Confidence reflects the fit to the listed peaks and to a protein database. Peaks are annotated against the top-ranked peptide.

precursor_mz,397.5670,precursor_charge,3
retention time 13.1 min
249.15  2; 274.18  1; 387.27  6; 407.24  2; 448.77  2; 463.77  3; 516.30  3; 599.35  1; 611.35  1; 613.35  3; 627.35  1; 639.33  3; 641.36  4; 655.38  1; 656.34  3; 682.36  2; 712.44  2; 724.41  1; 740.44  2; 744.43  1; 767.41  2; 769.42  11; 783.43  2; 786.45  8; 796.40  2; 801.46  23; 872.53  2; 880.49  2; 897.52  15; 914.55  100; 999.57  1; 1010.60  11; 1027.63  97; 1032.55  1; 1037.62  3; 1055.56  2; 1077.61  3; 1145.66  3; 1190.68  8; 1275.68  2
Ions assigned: [(914.55, "y7"), (1027.63, "y8"), (897.52, "y7-NH3"), (769.42, "y6-NH3"), (1010.60, "y8-NH3"), (1190.68, "p"), (786.45, "y6"), (387.27, "y3"), (516.30, "y4"), (448.77, "y7-H2O++"), (249.15, "a2"), (655.38, "y5-NH3")]
Suggested sequence: YLKNREVRL 99%
PTMs: none
Theoretical neutral mass: 1189.6931 Da
Precursor mass error: -11.7 ppm
Share of listed intensity explained: 77%
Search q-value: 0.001
Measured neutral mass: 1189.679 Da

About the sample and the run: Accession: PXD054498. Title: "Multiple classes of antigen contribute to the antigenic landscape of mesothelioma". In terms of species, the sample is from Homo sapiens. Note that the peptides were measured with no protease digestion. Instrument for these spectra: Bruker Daltonics timsTOF series.